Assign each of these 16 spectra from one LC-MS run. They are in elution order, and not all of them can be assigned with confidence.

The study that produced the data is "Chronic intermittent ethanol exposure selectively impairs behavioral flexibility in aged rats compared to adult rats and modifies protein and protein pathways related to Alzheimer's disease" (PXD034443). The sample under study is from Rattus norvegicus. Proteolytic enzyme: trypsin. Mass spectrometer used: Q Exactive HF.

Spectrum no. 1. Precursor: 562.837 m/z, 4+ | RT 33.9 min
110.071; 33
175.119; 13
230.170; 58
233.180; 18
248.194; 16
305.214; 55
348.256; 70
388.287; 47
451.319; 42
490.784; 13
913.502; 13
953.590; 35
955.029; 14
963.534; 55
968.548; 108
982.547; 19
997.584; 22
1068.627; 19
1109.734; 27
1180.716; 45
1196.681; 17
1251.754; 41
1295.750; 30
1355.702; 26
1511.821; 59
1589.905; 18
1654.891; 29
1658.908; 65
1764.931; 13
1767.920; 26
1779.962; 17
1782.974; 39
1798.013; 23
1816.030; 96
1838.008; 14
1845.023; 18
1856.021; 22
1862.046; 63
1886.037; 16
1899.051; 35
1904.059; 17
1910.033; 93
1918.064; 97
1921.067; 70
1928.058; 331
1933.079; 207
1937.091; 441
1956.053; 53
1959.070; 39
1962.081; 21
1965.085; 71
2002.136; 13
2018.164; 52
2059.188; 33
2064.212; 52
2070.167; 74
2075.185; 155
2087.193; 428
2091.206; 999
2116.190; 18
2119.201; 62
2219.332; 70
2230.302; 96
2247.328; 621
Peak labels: y1 451.319, y6 997.584, y7 1068.627, y8 1196.681, y9 1295.750, y11 1511.821, b3 953.590, b5 1180.716, b6 1251.754, b11 1798.013, y6-NH3(2+) 490.784, imm(H) 110.071, intact tag 305.214
Best hit: (tmtpro)-K(tmtpro)SEVQAHS(-h2o)PSRK(tmtpro)
Assignment confidence: less likely, 20%
Could also be: (tmtpro)-K(tmtpro)SEVQAHSPS(-h2o)RK(tmtpro) (less likely, 20%)
These differ only in where the modification sits.

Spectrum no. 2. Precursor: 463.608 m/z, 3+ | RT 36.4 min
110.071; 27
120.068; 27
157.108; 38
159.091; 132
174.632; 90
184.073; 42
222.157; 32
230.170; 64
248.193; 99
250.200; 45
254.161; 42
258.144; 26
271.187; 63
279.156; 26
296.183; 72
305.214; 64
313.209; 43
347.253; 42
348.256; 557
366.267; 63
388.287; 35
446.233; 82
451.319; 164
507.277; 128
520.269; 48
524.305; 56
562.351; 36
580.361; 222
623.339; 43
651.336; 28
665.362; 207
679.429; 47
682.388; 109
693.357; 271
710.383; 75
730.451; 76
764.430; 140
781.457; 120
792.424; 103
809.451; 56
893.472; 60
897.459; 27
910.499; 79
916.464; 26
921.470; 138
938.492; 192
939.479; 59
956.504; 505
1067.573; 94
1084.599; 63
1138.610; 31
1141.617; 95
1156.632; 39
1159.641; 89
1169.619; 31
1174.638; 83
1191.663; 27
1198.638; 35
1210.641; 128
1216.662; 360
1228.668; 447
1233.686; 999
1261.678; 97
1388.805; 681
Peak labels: y1 451.319, y2 580.361, y3 679.429, b2 313.209, b2(2+) 157.108, b5 524.305, b6 710.383, b7 809.451, b8 938.492, y2-H2O 562.351, b2-NH3 296.183, b5-NH3 507.277, b6-NH3 693.357, b7-NH3 792.424, b8-NH3 921.470, a6 682.388, a7 781.457, a8 910.499, precursor 1388.805, imm(W) 159.091, intact tag 305.214
Best hit: RRPGGWVEK(tmtpro)
Assignment confidence: almost certain, 99%
Could also be: none

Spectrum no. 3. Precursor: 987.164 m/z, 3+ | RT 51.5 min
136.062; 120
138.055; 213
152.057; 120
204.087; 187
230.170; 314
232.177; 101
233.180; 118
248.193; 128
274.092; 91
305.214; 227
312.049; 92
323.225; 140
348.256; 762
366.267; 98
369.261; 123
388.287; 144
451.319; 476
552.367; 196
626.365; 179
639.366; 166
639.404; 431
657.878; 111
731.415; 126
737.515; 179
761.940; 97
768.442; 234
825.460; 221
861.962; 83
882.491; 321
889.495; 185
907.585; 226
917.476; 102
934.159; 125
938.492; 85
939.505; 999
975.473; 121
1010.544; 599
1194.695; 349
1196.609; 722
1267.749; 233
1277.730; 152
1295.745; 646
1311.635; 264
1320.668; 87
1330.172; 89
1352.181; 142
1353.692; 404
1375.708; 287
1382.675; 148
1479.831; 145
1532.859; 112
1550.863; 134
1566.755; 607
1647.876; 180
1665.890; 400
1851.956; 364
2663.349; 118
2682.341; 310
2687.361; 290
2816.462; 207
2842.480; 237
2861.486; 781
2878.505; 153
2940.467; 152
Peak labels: y1 451.319, y2 552.367, y3 639.404, y4 768.442, y5 825.460, y6 882.491, y7 939.505, y8 1010.544, y10 1196.609, y11 1311.635, y12 1382.675, y14 1566.755, b1 737.515, b1(2+) 369.261, b13(2+) 975.473, b3-H3PO4 907.585, b6-H3PO4 1194.695, b7-H3PO4 1295.745, b7-H2O 1375.708, b9-H3PO4 1479.831, b10-H3PO4 1550.863, b11-H3PO4 1665.890, b12-H3PO4(2+) 861.962, b13-H3PO4 1851.956, intact tag 305.214
Best hit: (tmtpro)-K(tmtpro)T(ph)SGTETPSAN(deam)GEAGGGESTK(tmtpro)
Assignment confidence: highly likely, 90%
Could also be: none

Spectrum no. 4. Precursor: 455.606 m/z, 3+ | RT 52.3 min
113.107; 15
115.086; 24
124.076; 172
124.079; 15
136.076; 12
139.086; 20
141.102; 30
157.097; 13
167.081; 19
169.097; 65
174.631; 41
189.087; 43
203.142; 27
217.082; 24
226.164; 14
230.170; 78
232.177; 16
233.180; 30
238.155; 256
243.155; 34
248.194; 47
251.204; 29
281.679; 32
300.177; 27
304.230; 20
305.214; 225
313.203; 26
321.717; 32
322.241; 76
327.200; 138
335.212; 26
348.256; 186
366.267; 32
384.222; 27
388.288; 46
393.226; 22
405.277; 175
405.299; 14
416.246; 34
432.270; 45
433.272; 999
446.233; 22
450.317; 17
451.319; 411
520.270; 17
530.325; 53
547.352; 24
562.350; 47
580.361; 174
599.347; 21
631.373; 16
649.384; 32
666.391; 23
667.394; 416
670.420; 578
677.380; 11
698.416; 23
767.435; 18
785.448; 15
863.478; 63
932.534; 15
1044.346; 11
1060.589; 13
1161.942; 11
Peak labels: y1 451.319, y1(2+) 226.164, y2 580.361, y3 667.394, y6 932.534, b1 433.272, b2 530.325, b3 599.347, b4 698.416, b5 785.448, y2-H2O 562.350, y2-H2O(2+) 281.679, y3-H2O 649.384, b5-H2O 767.435, a1 405.277, a4 670.420, int(PS(-h2o)-CO) 139.086, int(S(-h2o)V-CO) 141.102, int(PS(-h2o)) 167.081, int(S(-h2o)V) 169.097, int(SE-CO) 189.087, int(SE) 217.082, intact tag 305.214
Best hit: (tmtpro)-QPS(-h2o)VSEK(tmtpro)
Assignment confidence: highly likely, 85%
Could also be: none

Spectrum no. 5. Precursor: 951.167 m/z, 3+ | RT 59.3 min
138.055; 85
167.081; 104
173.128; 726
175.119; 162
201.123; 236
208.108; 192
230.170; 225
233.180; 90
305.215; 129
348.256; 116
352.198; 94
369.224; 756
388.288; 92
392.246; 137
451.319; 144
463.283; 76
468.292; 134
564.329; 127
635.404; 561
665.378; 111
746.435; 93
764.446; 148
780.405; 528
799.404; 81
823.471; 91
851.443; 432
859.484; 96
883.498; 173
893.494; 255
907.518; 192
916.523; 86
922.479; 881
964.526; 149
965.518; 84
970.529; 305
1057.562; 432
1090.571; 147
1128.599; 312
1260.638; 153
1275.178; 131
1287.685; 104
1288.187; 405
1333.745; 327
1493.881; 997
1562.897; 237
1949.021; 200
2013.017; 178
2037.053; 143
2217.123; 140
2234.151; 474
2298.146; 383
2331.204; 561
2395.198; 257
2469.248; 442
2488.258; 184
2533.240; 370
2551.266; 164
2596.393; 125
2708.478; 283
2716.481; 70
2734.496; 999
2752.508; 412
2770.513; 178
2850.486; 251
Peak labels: y1 451.319, y3 635.404, y4 764.446, y5 893.494, y6 964.526, y8 1493.881, y12(2+) 965.518, b1 392.246, b2 463.283, b3 564.329, b4 665.378, b5 780.405, b6 851.443, b7 922.479, b9 1090.571, y4-H2O 746.435, y9-H3PO4 1562.897, y12-H3PO4(2+) 916.523, b11-H3PO4 1260.638, int(PK(tmtpro)AEE) 859.484, intact tag 305.215
Best hit: (tmtpro)-SATTDAAPATS(ph)PK(tmtpro)AEEPSK(tmtpro)
Assignment confidence: highly likely, 95%
Could also be: none
Peptide ends: one end was not made by the enzyme

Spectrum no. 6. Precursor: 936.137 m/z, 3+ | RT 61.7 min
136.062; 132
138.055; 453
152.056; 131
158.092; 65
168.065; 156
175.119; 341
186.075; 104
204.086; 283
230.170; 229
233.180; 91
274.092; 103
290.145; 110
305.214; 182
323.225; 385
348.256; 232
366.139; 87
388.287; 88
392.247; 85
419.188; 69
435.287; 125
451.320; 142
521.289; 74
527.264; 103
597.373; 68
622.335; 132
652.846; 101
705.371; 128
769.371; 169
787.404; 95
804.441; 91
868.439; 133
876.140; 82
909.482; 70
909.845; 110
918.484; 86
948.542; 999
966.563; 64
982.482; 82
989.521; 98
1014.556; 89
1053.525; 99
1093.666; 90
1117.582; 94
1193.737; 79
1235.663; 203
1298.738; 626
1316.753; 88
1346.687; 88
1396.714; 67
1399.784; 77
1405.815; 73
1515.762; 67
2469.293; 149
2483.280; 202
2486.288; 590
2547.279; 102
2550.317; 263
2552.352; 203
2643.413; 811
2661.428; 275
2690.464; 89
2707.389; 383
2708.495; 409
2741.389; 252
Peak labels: y1 175.119, y2 290.145, y3 419.188, y5 948.542, y9 1396.714, b1 392.247, b2 521.289, b3 622.335, b4 769.371, b5 868.439, b6 982.482, b7 1053.525, y1-NH3 158.092, y9-H3PO4 1298.738, y10-H3PO4 1399.784, b4-CH4SO 705.371, b5-CH4SO 804.441, b6-CH4SO 918.484, b7-CH4SO 989.521, b8-CH4SO 1117.582, b10-CH4SO 1346.687, intact tag 305.214
Best hit: (tmtpro)-SETM(ox)VNAQQTPLGT(ph)PK(tmtpro)EN(deam)R
Assignment confidence: more likely than not, 80%
Could also be: none

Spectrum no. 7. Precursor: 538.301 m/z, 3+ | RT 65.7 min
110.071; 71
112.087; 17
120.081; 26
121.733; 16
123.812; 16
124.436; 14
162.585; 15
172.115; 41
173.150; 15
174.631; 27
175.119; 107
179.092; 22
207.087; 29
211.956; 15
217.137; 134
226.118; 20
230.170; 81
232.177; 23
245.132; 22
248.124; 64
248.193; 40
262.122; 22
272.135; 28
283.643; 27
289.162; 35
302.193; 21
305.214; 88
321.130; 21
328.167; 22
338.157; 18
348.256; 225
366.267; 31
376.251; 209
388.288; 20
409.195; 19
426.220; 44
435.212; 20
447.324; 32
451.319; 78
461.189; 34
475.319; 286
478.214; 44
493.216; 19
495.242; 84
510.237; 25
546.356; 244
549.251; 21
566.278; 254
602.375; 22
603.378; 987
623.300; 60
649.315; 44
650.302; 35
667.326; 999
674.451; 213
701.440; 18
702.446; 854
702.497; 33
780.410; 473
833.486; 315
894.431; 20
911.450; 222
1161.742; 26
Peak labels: y1 175.119, y2 289.162, y3 426.220, y4 495.242, y4(2+) 248.124, y5 566.278, y5(2+) 283.643, y6 667.326, y7 780.410, y8 911.450, b1 376.251, b2 475.319, b3 546.356, b4 603.378, b5 702.446, b6 833.486, y2-NH3 272.135, y3-NH3 409.195, y4-NH3 478.214, y5-NH3 549.251, y6-H2O 649.315, y6-NH3 650.302, y8-NH3 894.431, a1 348.256, a2 447.324, a5 674.451, int(S(-h2o)H-CO) 179.092, int(S(-h2o)H) 207.087, int(MI-CO) 217.137, int(MI) 245.132, int(S(-h2o)HN) 321.130, imm(H) 110.071, imm(R-NH3) 112.087, intact tag 305.214
Best hit: (tmtpro)-AVAGVMITAS(-h2o)HNR
Assignment confidence: highly likely, 90%
Could also be: none

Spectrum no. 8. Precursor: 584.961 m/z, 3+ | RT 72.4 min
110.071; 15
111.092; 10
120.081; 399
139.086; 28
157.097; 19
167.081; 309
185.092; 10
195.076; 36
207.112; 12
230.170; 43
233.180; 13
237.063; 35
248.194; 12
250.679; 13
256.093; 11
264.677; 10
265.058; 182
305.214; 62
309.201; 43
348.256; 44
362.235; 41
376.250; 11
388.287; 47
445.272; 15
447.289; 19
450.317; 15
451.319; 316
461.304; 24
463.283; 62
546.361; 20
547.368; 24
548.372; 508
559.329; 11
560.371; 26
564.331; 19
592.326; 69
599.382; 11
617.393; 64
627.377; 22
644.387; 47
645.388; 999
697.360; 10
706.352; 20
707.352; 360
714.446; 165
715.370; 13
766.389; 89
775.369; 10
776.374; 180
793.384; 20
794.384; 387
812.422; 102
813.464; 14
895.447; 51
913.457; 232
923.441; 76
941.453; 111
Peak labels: none made
Best hit: unassigned

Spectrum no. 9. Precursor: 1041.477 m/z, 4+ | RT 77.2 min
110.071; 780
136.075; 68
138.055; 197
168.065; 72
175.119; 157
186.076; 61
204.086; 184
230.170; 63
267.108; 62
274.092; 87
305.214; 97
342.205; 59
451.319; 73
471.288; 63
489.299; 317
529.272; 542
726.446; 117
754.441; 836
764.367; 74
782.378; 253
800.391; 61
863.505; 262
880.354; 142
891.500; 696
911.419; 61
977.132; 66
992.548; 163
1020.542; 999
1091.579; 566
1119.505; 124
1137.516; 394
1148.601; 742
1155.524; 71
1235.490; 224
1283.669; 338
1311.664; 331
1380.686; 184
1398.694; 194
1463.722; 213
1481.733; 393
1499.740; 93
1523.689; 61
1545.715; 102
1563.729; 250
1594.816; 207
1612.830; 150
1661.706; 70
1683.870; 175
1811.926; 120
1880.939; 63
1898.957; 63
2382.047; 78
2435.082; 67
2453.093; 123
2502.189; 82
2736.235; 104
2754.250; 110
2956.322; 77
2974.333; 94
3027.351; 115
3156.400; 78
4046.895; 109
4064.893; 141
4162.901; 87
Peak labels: y1 175.119, y4 529.272, y7 880.354, y10 1235.490, y14 1661.706, b2 489.299, b5 754.441, b6 891.500, b7 1020.542, b8 1091.579, b9 1148.601, b10 1311.664, b11 1398.694, b12 1499.740, b13 1612.830, b14 1683.870, b15 1811.926, b16 1898.957, b21 2502.189, y7-H3PO4 782.378, y8-H3PO4 911.419, y10-H3PO4 1137.516, y14-H3PO4 1563.729, y21-H3PO4 2382.047, y22-H3PO4 2453.093, y25-H3PO4 2754.250, y27-H3PO4 2974.333, b2-H2O 471.288, b11-H2O 1380.686, b12-H2O 1481.733, b13-H2O 1594.816, b16-H2O 1880.939, a5 726.446, a6 863.505, a7 992.548, a10 1283.669, precursor 4162.901, int(HE) 267.108, imm(H) 110.071, imm(Y) 136.075, intact tag 305.214
Best hit: (tmtpro)-PSPPAHEAGYSTLAQSYTSDHPSELPEEPSS(ph)PQER
Assignment confidence: highly likely, 85%
Could also be: (tmtpro)-PSPPAHEAGYSTLAQSYTSDHPSELPEEPS(ph)SPQER (less likely, 10%)
These differ only in where the modification sits.
Peptide ends: one end was not made by the enzyme

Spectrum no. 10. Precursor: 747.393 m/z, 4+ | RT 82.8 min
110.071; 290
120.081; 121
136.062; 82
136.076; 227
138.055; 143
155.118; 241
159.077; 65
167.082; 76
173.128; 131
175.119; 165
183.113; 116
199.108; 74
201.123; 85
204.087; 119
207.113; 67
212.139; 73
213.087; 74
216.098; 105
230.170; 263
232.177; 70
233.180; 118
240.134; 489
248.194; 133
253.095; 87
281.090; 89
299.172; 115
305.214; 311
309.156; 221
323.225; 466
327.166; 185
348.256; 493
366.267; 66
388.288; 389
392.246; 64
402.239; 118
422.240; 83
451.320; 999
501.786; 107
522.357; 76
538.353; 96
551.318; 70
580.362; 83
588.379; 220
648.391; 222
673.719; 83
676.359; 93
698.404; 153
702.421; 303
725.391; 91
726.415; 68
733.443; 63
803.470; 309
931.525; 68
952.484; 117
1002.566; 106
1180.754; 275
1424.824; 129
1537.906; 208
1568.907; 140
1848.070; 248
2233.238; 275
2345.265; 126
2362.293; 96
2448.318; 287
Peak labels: y1 451.320, y2 588.379, y4 702.421, y5 803.470, y5(2+) 402.239, y6 931.525, y7 1002.566, y7(2+) 501.786, y8(2+) 551.318, b1 392.246, int(GSA) 216.098, int(VAQ) 299.172, imm(H) 110.071, intact tag 305.214
Best hit: (tmtpro)-SLGS(ph)LSQGSANATVLDVAQTGGHK(tmtpro)
Assignment confidence: about even, 50%
Could also be: (tmtpro)-SLGSLS(ph)QGSANATVLDVAQTGGHK(tmtpro) (less likely, 25%); (tmtpro)-SLGSLSQGS(ph)ANATVLDVAQTGGHK(tmtpro) (less likely, 10%)
These differ only in where the modification sits.

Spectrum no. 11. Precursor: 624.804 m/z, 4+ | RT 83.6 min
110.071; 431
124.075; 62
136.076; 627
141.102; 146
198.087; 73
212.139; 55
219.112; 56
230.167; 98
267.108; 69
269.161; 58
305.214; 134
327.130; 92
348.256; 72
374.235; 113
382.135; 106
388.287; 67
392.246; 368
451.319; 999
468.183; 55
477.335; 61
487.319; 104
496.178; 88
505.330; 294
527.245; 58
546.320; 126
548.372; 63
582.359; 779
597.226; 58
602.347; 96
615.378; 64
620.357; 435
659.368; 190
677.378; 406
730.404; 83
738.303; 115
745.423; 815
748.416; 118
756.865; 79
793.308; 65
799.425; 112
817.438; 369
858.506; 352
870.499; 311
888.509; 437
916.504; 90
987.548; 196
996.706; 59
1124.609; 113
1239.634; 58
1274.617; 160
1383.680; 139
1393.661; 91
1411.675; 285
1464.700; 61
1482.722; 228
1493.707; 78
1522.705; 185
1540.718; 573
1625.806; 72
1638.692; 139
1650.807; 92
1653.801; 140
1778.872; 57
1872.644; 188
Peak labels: y1 451.319, y2 582.359, y3 745.423, y4 858.506, y5 987.548, y6 1124.609, y7 1239.634, y9 1482.722, b1 392.246, b2 505.330, b3 620.357, b4 677.378, b5 748.416, b12 1638.692, y9-H2O 1464.700, y11-H3PO4 1650.807, y13-H3PO4 1778.872, b2-H2O 487.319, b3-H2O 602.347, b4-H2O 659.368, b5-H2O 730.404, b6-H3PO4 817.438, b7-H3PO4 916.504, b10-H3PO4 1274.617, b11-H3PO4 1411.675, b12-H3PO4 1540.718, b13-H3PO4 1653.801, a2 477.335, int(HE) 267.108, int(EN(deam)H) 382.135, int(NEN(deam)H) 496.178, imm(H) 110.071, imm(Y) 136.076, intact tag 305.214
Best hit: (tmtpro)-SLDGAS(ph)VNEN(deam)HEIYMK(tmtpro)
Assignment confidence: more likely than not, 65%
Could also be: (tmtpro)-SLDGAS(ph)VN(deam)ENHEIYMK(tmtpro) (less likely, 25%)

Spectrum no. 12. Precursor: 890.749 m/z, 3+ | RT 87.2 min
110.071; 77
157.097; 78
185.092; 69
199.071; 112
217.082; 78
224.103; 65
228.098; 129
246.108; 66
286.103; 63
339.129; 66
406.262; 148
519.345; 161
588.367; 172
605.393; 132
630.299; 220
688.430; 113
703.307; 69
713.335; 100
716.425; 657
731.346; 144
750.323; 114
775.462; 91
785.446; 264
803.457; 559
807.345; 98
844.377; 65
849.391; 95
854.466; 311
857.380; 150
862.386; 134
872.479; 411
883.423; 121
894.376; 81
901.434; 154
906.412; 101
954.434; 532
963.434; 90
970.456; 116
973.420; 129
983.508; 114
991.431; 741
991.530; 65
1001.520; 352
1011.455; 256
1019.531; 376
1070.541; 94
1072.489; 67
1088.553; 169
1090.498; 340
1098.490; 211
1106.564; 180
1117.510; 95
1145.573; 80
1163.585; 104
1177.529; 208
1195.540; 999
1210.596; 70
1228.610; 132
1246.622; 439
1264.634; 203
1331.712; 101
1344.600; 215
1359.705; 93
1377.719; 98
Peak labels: y6 703.307, y8 857.380, y9 954.434, y10 1011.455, y11 1098.490, y12 1195.540, b1 406.262, b2 519.345, b5 901.434, b7 1117.510, y12-H2O 1177.529, b3-H3PO4 588.367, b4-H3PO4 716.425, b5-H3PO4 803.457, b5-H2O 883.423, b6-H2O 970.456, b7-H3PO4 1019.531, b8-H3PO4 1106.564, b9-H3PO4 1163.585, b10-H3PO4 1264.634, b10-H2O 1344.600, b11-H3PO4 1377.719, int(PS-CO) 157.097, int(PS) 185.092, int(SE-H2O) 199.071, int(SE) 217.082, int(SGT-H2O) 228.098, int(SGT) 246.108, imm(H) 110.071
Best hit: (tmtpro)-TLS(ph)QSSESGTLPSGPPGHTMEVS
Assignment confidence: almost certain, 98%
Could also be: none
Peptide ends: one end was not made by the enzyme

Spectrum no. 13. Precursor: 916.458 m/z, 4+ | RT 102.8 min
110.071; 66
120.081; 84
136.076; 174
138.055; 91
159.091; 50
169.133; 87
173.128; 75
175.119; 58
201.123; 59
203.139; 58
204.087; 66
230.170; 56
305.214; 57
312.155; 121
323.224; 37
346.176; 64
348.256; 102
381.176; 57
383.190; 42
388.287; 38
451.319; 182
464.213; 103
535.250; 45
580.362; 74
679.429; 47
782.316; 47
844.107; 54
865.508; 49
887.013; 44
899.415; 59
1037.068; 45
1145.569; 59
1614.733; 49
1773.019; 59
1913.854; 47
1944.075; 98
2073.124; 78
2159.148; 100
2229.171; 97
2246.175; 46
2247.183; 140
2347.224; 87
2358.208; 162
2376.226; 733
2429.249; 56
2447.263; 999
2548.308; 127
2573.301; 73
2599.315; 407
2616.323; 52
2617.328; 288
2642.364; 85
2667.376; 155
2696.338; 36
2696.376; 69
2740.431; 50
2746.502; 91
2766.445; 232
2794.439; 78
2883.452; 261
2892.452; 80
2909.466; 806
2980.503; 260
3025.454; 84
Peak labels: y2 203.139, b7 1773.019, b7(2+) 887.013, b9 1944.075, b10 2073.124, b10(2+) 1037.068, b12 2247.183, b13 2376.226, b14 2447.263, b15 2548.308, b12-H2O 2229.171, b13-H2O 2358.208, b14-H2O 2429.249, b16-H3PO4 2617.328, int(PVN(deam)) 312.155, int(PVN(deam)A) 383.190, imm(Y) 136.076, intact tag 305.214
Best hit: (tmtpro)-K(tmtpro)DK(tmtpro)EETEGNESSEATS(ph)PVN(deam)AIYSLA
Assignment confidence: more likely than not, 65%
Could also be: (tmtpro)-K(tmtpro)DK(tmtpro)EETEGNESSEATS(ph)PVNAIYSLA as its M+1 isotope (less likely, 15%)
The 1 Da shift has two readings: isotope or deamidation.

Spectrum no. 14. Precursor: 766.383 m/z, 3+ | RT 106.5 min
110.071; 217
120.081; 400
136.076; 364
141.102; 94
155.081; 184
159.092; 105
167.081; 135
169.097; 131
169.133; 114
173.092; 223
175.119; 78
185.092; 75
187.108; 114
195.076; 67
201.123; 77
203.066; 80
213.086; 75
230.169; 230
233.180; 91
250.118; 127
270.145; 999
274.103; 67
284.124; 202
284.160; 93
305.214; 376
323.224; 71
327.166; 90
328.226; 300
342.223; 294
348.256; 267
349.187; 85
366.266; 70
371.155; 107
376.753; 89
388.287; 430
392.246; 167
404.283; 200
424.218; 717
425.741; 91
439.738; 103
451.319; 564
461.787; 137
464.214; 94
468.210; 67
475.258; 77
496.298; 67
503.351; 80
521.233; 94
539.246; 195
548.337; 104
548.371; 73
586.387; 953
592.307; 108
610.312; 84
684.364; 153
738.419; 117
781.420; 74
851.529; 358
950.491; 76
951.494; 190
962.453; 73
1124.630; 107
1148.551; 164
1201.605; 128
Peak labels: y2 173.092, y3 270.145, y4 327.166, y5 424.218, y7 592.307, y11 962.453, b1 404.283, b2 503.351, b3 684.364, b4 781.420, y2-H2O 155.081, b3-H3PO4 586.387, b6-H3PO4 851.529, b9-H3PO4 1124.630, int(ASD) 274.103, int(PAD) 284.124, int(PGPP) 349.187, int(PADS) 371.155, int(PADSP) 468.210, int(PPAASD) 539.246, intact tag 305.214
Best hit: (tmtpro)-VVT(ph)PPAASDIPADSPAPGPPG
Assignment confidence: almost certain, 99%
Could also be: none
Peptide ends: one end was not made by the enzyme

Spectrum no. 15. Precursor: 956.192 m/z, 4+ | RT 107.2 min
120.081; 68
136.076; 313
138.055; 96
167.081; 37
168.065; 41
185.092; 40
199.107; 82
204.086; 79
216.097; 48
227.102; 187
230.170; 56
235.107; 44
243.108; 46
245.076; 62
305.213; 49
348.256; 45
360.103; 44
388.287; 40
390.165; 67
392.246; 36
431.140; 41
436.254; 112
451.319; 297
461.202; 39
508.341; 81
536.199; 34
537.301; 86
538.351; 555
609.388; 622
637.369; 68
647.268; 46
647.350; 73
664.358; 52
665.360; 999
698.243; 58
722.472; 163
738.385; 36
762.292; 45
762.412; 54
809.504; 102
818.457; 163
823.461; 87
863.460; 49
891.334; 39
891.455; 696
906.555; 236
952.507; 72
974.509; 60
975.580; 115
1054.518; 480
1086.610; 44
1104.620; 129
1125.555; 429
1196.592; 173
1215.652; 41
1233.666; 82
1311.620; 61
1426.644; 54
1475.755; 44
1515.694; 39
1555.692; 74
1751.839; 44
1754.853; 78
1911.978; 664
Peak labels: y1 451.319, y2 538.351, y3 609.388, y4 722.472, y5 809.504, y6 906.555, b1 436.254, b2 537.301, b3 665.360, b4 762.412, b5 891.455, b6 1054.518, b7 1125.555, b8 1196.592, b9 1311.620, b10 1426.644, b11 1555.692, y7-H3PO4 975.580, y8-H3PO4 1104.620, y9-H3PO4 1233.666, y11-H3PO4 1475.755, y11-H3PO4(2+) 738.385, b3-H2O 647.350, a3 637.369, a5 863.460, int(PS-H2O) 167.081, int(PS) 185.092, int(PE-CO) 199.107, int(SQ) 216.097, int(PE) 227.102, int(YA) 235.107, int(NQ) 243.108, int(DE) 245.076, int(DDE) 360.103, int(PEY) 390.165, int(ADDE) 431.140, int(PEYA) 461.202, int(PEYAAD) 647.268, imm(F) 120.081, imm(Y) 136.076, intact tag 305.213
Best hit: (tmtpro)-MTQPEYAADDEMSQSFLNQEES(ph)PSLASK(tmtpro)
Assignment confidence: almost certain, 99%
Could also be: none
Peptide ends: one end was not made by the enzyme

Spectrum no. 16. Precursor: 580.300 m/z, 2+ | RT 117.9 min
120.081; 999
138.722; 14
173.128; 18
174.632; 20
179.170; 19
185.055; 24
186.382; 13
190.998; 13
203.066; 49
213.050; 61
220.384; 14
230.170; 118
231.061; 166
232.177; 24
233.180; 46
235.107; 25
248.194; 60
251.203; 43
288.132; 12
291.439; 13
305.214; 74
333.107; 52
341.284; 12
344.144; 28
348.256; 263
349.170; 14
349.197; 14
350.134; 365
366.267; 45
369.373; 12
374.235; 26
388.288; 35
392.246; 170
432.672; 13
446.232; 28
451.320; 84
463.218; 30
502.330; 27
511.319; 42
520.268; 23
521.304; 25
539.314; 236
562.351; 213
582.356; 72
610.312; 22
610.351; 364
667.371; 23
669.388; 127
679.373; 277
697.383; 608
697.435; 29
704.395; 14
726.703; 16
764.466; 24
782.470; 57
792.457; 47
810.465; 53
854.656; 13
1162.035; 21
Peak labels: y2 203.066, y3 350.134, y4 463.218, b1 392.246, b2 539.314, b3 610.351, b4 697.383, b5 810.465, y2-H2O 185.055, b2-H2O 521.304, b4-H2O 679.373, b5-H2O 792.457, a2 511.319, a3 582.356, a4 669.388, a5 782.470, imm(F) 120.081, intact tag 305.214
Best hit: (tmtpro)-SFASLFS(-h2o)D
Assignment confidence: more likely than not, 65%
Could also be: (tmtpro)-SFASLFSD(-h2o) (less likely, 25%)
These differ only in where the modification sits.